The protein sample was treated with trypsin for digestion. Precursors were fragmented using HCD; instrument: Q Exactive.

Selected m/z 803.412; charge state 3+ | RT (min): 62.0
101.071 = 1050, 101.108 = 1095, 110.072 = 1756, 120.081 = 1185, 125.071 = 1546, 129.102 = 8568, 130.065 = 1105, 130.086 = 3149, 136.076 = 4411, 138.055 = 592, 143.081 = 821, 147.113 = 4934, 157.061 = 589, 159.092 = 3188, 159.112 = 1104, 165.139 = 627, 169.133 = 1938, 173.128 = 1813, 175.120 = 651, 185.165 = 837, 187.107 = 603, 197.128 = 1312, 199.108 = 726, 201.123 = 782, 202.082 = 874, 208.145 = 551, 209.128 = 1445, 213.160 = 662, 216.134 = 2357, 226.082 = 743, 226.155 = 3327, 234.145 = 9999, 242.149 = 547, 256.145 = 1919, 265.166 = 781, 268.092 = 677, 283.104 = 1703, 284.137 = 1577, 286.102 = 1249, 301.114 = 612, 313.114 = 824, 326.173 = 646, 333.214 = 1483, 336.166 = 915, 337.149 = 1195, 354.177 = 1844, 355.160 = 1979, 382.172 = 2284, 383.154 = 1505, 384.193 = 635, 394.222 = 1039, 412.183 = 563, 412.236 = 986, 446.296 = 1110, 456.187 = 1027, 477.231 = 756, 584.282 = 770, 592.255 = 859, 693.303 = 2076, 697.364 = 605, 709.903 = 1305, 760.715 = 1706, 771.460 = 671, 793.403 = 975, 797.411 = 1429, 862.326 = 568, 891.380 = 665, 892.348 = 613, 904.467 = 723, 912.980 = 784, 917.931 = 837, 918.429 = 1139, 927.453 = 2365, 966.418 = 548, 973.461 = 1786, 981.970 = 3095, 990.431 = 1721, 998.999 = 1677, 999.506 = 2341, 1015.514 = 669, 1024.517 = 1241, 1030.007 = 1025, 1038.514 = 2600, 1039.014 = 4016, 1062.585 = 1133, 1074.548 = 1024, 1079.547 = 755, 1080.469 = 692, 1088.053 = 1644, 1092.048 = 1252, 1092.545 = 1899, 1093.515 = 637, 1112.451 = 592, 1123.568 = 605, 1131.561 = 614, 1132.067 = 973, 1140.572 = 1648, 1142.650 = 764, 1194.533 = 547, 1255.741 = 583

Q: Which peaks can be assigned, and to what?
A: 101.071 imm(Q); 101.108 a1; 129.102 y1-18; 130.086 y1-17; 136.076 imm(Y); 147.113 y1; 159.092 imm(W); 159.112 int VS-28; 169.133 int PV-28; 185.165 int LV-28; 187.107 int VS; 197.128 int PV; 208.145 b2-18; 209.128 b2-17; 213.160 int LV; 216.134 y2-18; 226.155 b2; 234.145 y2; 256.145 int PW-28; 284.137 int PW; 301.114 int GDQ; 326.173 int PVE; 333.214 y3; 394.222 b3-18; 412.236 b3; 446.296 y4; 456.187 int PWGD; 584.282 b5; 709.903 y12^2; 760.715 y19^3; 771.460 y7; 797.411 prec-18^3; 904.467 y15-17^2; 912.980 y15^2; 973.461 b16-17^2; 981.970 b16^2; 990.431 b8; 998.999 y17^2; 999.506 y17^2+i; 1030.007 b17-17^2; 1038.514 b17^2; 1039.014 b17^2+i; 1088.053 b18^2; 1092.048 y18^2; 1092.545 y18^2+i; 1131.561 b19^2; 1132.067 y19-17^2; 1140.572 y19^2; 1142.650 y10; 1255.741 y11

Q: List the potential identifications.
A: KPWGDQYDYLNTRPVELVSK
Posterior probability: 0.99